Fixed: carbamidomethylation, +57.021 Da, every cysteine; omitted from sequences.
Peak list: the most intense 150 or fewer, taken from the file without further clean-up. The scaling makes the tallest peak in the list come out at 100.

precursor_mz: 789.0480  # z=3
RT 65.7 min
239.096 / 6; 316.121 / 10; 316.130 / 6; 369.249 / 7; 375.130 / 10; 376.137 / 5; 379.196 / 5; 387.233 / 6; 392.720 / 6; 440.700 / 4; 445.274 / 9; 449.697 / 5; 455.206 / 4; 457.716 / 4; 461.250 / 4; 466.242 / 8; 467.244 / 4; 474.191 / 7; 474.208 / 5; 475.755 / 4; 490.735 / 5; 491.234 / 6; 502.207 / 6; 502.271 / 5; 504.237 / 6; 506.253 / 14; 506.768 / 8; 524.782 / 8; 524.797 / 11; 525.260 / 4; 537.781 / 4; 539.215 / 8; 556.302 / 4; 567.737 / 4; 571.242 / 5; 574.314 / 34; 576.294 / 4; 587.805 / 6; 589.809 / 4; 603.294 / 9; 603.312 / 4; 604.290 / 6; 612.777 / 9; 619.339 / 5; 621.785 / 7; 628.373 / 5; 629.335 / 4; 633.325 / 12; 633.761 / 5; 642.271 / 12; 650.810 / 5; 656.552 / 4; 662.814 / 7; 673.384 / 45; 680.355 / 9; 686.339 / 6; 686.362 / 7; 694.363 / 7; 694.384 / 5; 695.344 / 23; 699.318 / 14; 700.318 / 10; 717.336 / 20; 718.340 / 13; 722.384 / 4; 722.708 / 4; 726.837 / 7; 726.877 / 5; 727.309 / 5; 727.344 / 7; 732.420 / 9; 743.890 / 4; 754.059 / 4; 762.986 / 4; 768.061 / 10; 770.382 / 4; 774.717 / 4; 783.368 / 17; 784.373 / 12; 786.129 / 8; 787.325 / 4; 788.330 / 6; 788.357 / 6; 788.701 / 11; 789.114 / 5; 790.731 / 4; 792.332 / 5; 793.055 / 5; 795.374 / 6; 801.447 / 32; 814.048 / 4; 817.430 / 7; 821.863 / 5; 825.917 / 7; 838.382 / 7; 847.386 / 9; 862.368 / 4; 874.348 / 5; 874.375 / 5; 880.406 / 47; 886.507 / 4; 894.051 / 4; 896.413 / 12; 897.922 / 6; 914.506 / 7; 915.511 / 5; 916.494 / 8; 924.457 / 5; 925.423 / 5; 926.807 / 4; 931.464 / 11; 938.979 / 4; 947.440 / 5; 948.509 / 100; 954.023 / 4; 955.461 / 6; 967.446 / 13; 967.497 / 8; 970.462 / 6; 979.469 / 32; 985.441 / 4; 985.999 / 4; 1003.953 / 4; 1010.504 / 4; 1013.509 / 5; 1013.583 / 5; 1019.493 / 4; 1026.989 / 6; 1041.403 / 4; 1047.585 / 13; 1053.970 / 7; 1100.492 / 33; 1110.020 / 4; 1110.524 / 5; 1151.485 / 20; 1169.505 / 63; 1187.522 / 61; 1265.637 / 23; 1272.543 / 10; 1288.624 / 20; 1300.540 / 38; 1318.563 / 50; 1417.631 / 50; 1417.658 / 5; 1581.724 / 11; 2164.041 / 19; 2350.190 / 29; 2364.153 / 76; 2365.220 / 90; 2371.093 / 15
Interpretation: EAIDTRNNADSMVFQVENALK
Confidence: 0.90
PTMs: none
Formula: C99H161N29O36S
Precursor error: -6.7 ppm
Bond coverage: 11 of 20
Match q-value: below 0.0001
Order not shown by the fragments: E1-R6, A9-D10, N18-L20
Identified fragments:
ion	m/z
y4	445.274
b8(2+)	457.716
y8-NH3(2+)	466.242
y5-H2O	556.302
y5	574.314
y10(2+)	589.809
y11(2+)	633.325
y6	673.384
b6	686.339
prec-NH3(3+)	783.368
y7	801.447
b16(2+)	896.413
y8	948.509
b9-H2O	967.446
y9	1047.585
b10	1100.492
b20(2+)	1110.020
b20(2+) 13C	1110.524
b11-H2O	1169.505
b11	1187.522
y11	1265.637
b12-H2O	1300.540
b12	1318.563
b13	1417.631

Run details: Digested with trypsin.